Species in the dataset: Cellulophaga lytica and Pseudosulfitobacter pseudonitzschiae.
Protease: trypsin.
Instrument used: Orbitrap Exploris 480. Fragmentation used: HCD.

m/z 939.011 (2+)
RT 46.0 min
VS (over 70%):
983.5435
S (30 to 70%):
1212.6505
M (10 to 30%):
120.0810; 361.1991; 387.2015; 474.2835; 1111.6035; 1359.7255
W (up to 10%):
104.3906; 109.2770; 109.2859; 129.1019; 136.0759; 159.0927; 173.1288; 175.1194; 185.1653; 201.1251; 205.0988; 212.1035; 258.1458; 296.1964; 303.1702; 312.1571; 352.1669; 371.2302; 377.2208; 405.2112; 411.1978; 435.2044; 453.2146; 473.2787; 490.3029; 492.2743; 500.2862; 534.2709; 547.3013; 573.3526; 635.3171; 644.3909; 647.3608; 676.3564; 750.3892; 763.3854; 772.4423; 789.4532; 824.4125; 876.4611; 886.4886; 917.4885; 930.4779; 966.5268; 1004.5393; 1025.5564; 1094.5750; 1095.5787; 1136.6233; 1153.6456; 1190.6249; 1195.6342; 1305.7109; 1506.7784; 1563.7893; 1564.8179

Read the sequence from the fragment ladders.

The neutral mass is 1876.007 Da for the 2+ precursor at m/z 939.011.

y series read C-terminus first; origin at water plus a proton (19.018):
y1 175.1194: +156.1016 = R
y2 361.1991: +186.0797 = W
y3 474.2835: +113.0844 = L/I
y4 573.3526: +99.0691 = V
y5 644.3909: +71.0383 = A
y6 772.4423: +128.0514 = Q
y7 886.4886: +114.0463 = N
y8 983.5435: +97.0549 = P
y9 1111.6035: +128.0600 = Q
y10 1212.6505: +101.0470 = T
y11 1359.7255: +147.0750 = F
y12 1506.7784: +147.0529 = F
From the last y ion up to MH+: 370.24 = a gap, left open

b series, read from the N-terminus, starting from a proton (1.007):
b2 201.1251: +200.1178 = perhaps L/I + S, or T + V (order unknown)
b4 371.2302: +170.1051 = perhaps A + V, or G + L/I (order unknown)

From these steps alone: [gap 200.1178][gap 170.1051]FFTQPNQAVLWR. L stands for leucine or isoleucine, which have the same mass.

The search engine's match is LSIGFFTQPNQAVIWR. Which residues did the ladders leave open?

- LS: calculated 200.116, observed 200.1178
- IG: calculated 170.106, observed 170.1051
Whole peptide: calculated 1876.000 Da, measured 1876.007.

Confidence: 0.99
Identified fragments: 175.1194: y1, 361.1991: y2, 474.2835: y3, 573.3526: y4, 644.3909: y5, 772.4423: y6, 886.4886: y7, 983.5435: y8, 492.2743: y8++, 1111.6035: y9, 1212.6505: y10, 1359.7255: y11, 1506.7784: y12, 201.1251: b2, 371.2302: b4, 966.5268: y8-NH3, 1094.5750: y9-NH3, 1195.6342: y10-NH3, 296.1964: b3-H2O, 500.2862: b5-H2O, 647.3608: b6-H2O, 876.4611: b8-H2O, 173.1288: a2, 205.0988: int. GF, 212.1035: int. PN, 258.1458: int. SIG, 352.1669: int. GFF, 405.2112: int. SIGF, 411.1978: int. PNQA, 453.2146: int. GFFT, 120.0810: imm F, 159.0927: imm W, 1095.5787: y9-NH3 isotope